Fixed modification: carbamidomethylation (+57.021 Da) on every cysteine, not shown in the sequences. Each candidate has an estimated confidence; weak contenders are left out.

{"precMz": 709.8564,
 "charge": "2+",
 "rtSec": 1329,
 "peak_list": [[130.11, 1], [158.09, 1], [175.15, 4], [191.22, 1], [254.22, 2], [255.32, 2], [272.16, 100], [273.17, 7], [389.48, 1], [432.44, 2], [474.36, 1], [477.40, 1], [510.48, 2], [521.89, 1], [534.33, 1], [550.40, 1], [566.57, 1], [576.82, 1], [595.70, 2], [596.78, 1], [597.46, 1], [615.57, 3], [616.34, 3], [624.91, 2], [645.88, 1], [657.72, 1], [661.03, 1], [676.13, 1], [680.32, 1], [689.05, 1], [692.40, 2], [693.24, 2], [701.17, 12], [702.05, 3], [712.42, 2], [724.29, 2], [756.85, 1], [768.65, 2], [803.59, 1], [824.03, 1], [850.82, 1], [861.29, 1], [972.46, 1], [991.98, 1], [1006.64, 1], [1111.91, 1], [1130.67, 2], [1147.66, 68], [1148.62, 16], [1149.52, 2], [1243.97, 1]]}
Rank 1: RAVYEASPASDPR 0.90
Modifications: none; Elemental formula: C60H95N19O21; Cleavages seen: 2 of 12; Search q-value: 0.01
Peak labels: 272.16: y2; 1147.66: b11; 1148.62: b11 13C; 701.17: prec-H2O 2+; 175.15: y1

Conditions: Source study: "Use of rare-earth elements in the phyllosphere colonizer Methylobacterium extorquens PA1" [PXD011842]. The biological source of the sample is Methylorubrum extorquens PA1. Sample details: strain: PA1; material: bacterial cells. The proteins had been digested by trypsin. MS2 spectra: HCD, acquired on Orbitrap Fusion. Fragment m/z values are accurate only to about 0.5.